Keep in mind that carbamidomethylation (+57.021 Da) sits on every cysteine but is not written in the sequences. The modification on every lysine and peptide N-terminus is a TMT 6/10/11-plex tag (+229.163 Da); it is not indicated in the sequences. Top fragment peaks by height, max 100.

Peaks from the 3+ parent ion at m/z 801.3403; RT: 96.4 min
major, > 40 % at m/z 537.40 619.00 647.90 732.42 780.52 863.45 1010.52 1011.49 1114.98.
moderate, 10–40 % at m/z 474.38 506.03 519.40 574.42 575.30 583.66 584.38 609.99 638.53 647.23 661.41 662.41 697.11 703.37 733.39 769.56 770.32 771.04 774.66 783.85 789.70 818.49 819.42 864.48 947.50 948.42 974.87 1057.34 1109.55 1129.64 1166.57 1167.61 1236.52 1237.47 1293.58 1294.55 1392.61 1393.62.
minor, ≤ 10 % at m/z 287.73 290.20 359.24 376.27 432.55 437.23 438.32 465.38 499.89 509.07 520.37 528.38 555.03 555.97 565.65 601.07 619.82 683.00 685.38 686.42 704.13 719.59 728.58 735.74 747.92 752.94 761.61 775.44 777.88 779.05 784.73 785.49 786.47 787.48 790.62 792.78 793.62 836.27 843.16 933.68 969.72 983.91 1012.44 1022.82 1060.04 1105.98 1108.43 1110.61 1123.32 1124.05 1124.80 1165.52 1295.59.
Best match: not identified
Precursor neutral mass: 2400.999 Da

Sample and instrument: Source organism: Homo sapiens. The sample: run type: fraction series; strain: Jurkat; material: cells; health: T-cell acute lymphoblastic leukemia cell line; time: 4 hours; tmt channels: vehicle (DMSO) x3, ALV1 1 µM, ALV2 1 µM; fraction: 22. Digest: trypsin. Measured on Orbitrap Fusion Lumos (CID). Expect fragment mass errors of up to 0.5 m/z.